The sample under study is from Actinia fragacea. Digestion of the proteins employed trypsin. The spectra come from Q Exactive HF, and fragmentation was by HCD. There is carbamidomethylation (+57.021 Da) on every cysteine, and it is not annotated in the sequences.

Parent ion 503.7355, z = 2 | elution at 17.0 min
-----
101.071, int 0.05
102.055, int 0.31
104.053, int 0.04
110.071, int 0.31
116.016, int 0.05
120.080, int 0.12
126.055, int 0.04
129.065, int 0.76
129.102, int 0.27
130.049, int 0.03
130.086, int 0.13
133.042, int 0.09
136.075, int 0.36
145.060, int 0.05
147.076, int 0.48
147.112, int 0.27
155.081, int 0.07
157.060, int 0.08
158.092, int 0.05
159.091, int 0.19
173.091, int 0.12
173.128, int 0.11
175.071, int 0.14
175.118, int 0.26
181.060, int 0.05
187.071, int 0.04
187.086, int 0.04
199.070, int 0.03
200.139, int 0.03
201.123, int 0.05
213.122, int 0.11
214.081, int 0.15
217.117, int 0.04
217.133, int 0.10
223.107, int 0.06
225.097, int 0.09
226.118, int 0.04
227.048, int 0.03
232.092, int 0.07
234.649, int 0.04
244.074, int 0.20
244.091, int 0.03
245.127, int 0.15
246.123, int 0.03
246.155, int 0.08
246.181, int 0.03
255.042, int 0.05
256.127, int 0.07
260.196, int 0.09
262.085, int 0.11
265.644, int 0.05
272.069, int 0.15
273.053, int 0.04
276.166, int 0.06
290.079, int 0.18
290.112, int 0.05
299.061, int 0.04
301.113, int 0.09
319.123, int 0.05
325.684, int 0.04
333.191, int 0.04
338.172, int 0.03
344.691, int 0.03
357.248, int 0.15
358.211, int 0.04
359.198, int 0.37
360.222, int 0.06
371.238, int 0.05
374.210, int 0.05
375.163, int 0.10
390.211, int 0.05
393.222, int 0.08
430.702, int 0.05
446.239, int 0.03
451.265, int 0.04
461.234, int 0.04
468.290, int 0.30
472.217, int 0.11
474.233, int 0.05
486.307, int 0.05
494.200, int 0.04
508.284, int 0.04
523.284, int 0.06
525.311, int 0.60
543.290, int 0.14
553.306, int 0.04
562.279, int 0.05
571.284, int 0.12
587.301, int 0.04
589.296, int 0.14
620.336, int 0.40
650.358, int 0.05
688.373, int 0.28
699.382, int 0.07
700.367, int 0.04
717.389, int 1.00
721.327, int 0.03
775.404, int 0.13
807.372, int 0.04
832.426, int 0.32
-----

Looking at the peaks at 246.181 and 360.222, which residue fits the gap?
The gap is 114.041, which matches asparagine (N), residue mass 114.043.

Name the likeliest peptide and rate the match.
ECPPYNVK 99%

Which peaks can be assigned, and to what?
717.39: y6
620.34: y5
359.20: y6^2
136.08: imm(Y)
102.06: a1
147.11: y1
129.10: y1-18
290.08: b2
272.07: b2-18
130.09: y1-17
571.28: int. PPYNV
472.22: int. PPYN
262.09: a2
375.16: int. PYN
133.04: imm(C(cam))
523.28: y4
360.22: y3
474.23: int. PYNV
430.70: y7-17^2
700.37: y6-17
246.18: y2

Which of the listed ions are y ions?
y1, y2, y3, y4, y5 and y6.